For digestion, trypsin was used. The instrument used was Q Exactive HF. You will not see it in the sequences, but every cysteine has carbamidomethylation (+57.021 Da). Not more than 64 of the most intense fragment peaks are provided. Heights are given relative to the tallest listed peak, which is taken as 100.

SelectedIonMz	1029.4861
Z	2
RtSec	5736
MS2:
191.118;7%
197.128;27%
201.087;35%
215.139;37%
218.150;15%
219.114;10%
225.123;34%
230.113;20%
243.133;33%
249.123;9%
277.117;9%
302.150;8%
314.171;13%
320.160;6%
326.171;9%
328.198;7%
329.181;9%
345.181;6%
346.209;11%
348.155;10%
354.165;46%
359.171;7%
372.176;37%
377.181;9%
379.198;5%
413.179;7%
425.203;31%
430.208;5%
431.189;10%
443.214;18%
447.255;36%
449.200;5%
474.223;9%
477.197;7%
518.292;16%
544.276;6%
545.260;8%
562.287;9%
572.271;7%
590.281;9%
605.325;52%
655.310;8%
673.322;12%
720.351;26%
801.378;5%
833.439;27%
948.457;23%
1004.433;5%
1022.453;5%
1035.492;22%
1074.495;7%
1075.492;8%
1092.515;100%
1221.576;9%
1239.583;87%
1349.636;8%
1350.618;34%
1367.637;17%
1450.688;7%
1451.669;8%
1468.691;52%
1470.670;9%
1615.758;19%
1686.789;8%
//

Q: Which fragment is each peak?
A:
y11	1092.515
y12	1239.583
y6	605.325
y14	1468.691
b3-18	354.165
a2	215.139
b3	372.176
y4	447.255
internal-EA	201.087
y13-17	1350.618
b2-18	225.123
b2	243.133
b4-18	425.203
y8	833.439
y7	720.351
y9	948.457
y10	1035.492
internal-TQ	230.113
y15	1615.758
b4	443.214
y13	1367.637
y5	518.292
y2	218.150
internal-LEA	314.171
b6-18	673.322
y3	346.209
internal-EAF	348.155
internal-AF	219.114
y3-17	329.181
internal-FTQ	377.181
internal-FT	249.123
b5	590.281
y12-18	1221.576
a5	562.287
y11-17	1075.492
y16	1686.789
internal-AFT-18	302.150
y14-17	1451.669
y13-18	1349.636
y11-18	1074.495
internal-AF-28	191.118
b5-18	572.271
y14-18	1450.688
y3-18	328.198
internal-FTQ-18	359.171
internal-AFT	320.160
b7-18	801.378
internal-EAFT	449.200

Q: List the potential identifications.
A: {"ELEAFTQFGSDLDSATQAK": "99%"}

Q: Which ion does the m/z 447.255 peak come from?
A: The ion at m/z 447.255 is y4, corresponding to the last 4 residues (TQAK), charge 1+.